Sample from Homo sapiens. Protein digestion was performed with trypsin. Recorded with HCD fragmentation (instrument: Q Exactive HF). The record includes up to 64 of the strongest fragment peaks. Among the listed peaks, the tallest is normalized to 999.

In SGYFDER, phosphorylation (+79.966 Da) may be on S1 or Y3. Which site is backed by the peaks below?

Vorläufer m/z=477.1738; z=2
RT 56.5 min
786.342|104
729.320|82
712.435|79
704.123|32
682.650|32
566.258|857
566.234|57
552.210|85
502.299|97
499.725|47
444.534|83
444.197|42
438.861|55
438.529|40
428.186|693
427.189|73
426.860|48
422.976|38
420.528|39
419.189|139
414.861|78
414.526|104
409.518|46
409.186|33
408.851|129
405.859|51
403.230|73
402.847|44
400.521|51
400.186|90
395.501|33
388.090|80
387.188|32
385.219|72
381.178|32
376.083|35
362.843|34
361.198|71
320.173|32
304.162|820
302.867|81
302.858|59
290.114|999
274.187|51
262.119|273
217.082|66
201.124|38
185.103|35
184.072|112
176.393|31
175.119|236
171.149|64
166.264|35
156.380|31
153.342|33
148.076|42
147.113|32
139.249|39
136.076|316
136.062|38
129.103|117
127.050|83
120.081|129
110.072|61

Answer: S1 (S[Phospho]GYFDER). Putting the modification on S1 matches y5 at 729.320 and y6 at 786.342; putting it on Y3 does not.

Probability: 0.99
Fragment assignments: F immonium at 120.081, b2-98 at 127.050, Y immonium at 136.076, y1 at 175.119, b3-98 at 290.114, y2 at 304.162, b3 at 388.090, y3 at 419.189, precursor-98^2 at 428.186, b5-98 at 552.210, y4 at 566.258, y5 at 729.320, y6 at 786.342